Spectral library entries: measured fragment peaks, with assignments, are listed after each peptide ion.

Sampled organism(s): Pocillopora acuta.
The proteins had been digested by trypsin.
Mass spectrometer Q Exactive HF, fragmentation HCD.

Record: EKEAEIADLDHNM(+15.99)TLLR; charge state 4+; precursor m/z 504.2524
[
- <1087.566, 184>
- <935.570, 386>
- <917.544, 193>
- <913.414, 299>
- <874.463, 192>
- <836.490, 430>
- <818.483, 180>
- <763.416, 372> y6
- <750.353, 699>
- <733.329, 189>
- <700.342, 159> b6
- <699.415, 476> y6-CH4SO
- <682.346, 264> b6-H2O
- <657.826, 822> y11^2+
- <649.321, 225> y11-NH3^2+
- <648.823, 159> y11-H2O^2+
- <635.340, 237>
- <625.828, 757> y11-CH4SO^2+
- <622.307, 821> y10^2+
- <617.323, 187>
- <613.301, 186> y10-H2O^2+
- <603.284, 999>
- <590.310, 512> y10-CH4SO^2+
- <587.263, 478> b5
- <586.261, 193>
- <585.371, 180> y5-CH4SO
- <570.270, 155>
- <569.251, 449> b5-H2O
- <564.794, 345> y9^2+
- <544.294, 283>
- <541.276, 188>
- <540.783, 224>
- <532.793, 169> y9-CH4SO^2+
- <508.256, 381> y8^2+
- <498.304, 165>
- <490.254, 206>
- <489.242, 362>
- <476.258, 159> y8-CH4SO^2+
- <468.292, 301>
- <459.283, 408>
- <450.740, 515> y7^2+
- <440.211, 269> b4-H2O
- <418.743, 462> y7-CH4SO^2+
- <409.746, 279>
- <401.287, 168> y3
- <374.213, 492>
- <369.177, 321> b3-H2O
- <351.167, 211>
- <288.202, 232> y2
- <258.146, 203> b2
- <244.166, 231>
- <240.132, 218> b2-H2O
- <215.139, 179>
- <208.865, 377>
- <201.123, 370>
- <197.128, 247>
- <187.071, 202>
- <185.128, 192>
- <175.119, 637> y1
- <173.128, 232>
- <169.097, 338>
- <157.133, 361>
- <147.113, 436>
- <141.102, 196>
]
How sure: very high

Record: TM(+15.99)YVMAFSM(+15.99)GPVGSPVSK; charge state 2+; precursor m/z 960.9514
[
- <1672.787, 150> y16
- <1518.743, 177>
- <1509.759, 184> y15
- <1410.682, 446> y14
- <1346.672, 305> y14-CH4SO
- <1317.636, 136>
- <1298.668, 542>
- <1282.590, 143>
- <1281.611, 147>
- <1279.631, 447> y13
- <1247.563, 137>
- <1244.563, 140>
- <1218.587, 151>
- <1215.622, 317>
- <1208.600, 464> y12
- <1200.503, 135>
- <1145.594, 175>
- <1144.606, 325> y12-CH4SO
- <1124.476, 148>
- <1117.546, 136>
- <1086.571, 144>
- <1061.533, 410> y11
- <997.526, 234> y11-CH4SO
- <974.499, 190> y10
- <952.463, 169>
- <951.456, 145>
- <943.488, 213>
- <942.439, 135>
- <928.457, 163>
- <828.449, 142>
- <827.468, 462> y9
- <770.460, 234>
- <724.278, 169>
- <686.323, 143>
- <655.321, 248>
- <621.319, 151>
- <574.321, 492> y6
- <517.293, 152> y5
- <511.224, 317> b4
- <483.227, 301> a4
- <430.267, 615> y4
- <412.153, 820> b3
- <410.173, 142> int M(+15.99)YV
- <348.153, 133> b3-CH4SO
- <304.132, 176>
- <302.153, 159> int VMA
- <272.168, 228>
- <254.150, 191> int GPV
- <249.091, 999> b2
- <244.092, 141>
- <235.144, 145>
- <234.145, 285> y2
- <229.118, 153>
- <228.134, 175>
- <214.053, 337>
- <201.124, 202>
- <185.092, 188> b2-CH4SO
- <175.119, 383>
- <173.128, 151>
- <171.113, 214>
- <169.133, 154>
- <157.097, 137> int VG
- <147.113, 327> y1
- <136.076, 741> imm(Y)
]
How sure: very high

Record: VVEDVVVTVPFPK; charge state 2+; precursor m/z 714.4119
[
- <1229.679, 193> y11
- <1100.643, 165> y10
- <1066.636, 173>
- <1065.633, 110>
- <1022.578, 134>
- <1011.504, 102>
- <968.546, 259>
- <956.517, 297>
- <914.509, 160>
- <886.542, 466> y8
- <875.513, 133>
- <846.445, 93>
- <801.424, 132>
- <787.474, 412> y7
- <691.395, 95>
- <688.407, 221> y6
- <625.318, 152>
- <587.363, 106>
- <542.283, 213> b5
- <514.289, 170> a5
- <496.277, 97>
- <488.288, 999> y4
- <478.762, 118>
- <443.214, 505> b4
- <415.219, 88> a4
- <401.205, 102>
- <350.219, 175>
- <344.145, 329> int VED
- <332.125, 89>
- <326.244, 97>
- <314.171, 99> int DVV
- <306.145, 120>
- <272.171, 175>
- <249.091, 134>
- <246.182, 98>
- <245.128, 89> int PF
- <245.076, 172> int ED
- <244.166, 706> y2
- <229.118, 147> int VE
- <226.155, 115> y2-H2O
- <221.129, 197>
- <215.139, 127>
- <213.160, 224>
- <212.103, 100>
- <211.144, 90>
- <201.123, 239> int VT
- <199.144, 617> b2
- <197.128, 138> int VP
- <185.165, 199>
- <183.149, 196>
- <183.113, 107> int VT-H2O
- <175.119, 235>
- <173.129, 102> int VT-CO
- <171.149, 810> a2
- <159.092, 119>
- <147.113, 203> y1
- <136.076, 359>
- <130.087, 121> y1-NH3
- <129.102, 666> y1-H2O
- <122.081, 178>
- <120.081, 516> imm(F)
- <110.072, 458>
- <102.056, 131> imm(E)
- <101.071, 111>
]
How sure: very high